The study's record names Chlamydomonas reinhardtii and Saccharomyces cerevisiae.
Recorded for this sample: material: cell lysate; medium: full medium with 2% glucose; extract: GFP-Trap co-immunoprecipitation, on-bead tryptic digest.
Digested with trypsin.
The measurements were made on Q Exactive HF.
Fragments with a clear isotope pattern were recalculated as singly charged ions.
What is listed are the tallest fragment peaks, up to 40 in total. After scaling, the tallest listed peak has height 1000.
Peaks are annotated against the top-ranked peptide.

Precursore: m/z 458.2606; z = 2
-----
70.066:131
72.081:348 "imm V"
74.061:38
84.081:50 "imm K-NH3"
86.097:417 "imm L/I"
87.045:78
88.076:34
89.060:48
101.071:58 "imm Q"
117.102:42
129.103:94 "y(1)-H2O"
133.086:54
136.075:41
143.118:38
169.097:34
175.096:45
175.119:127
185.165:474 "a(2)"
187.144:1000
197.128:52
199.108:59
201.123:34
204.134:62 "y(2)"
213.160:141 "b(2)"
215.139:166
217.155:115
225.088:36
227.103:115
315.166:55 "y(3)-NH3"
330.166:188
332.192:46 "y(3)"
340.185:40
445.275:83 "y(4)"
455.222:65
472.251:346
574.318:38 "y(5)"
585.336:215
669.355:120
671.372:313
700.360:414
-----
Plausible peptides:
1. VLEELQGK 0.99
Modifications: none | Molecular formula: C40H70N10O14 | Error: -0.7 ppm | Explained intensity: 32% | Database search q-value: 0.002 | Observed mass: 914.507 Da | Order taken from the database: V1-L2, G7-K8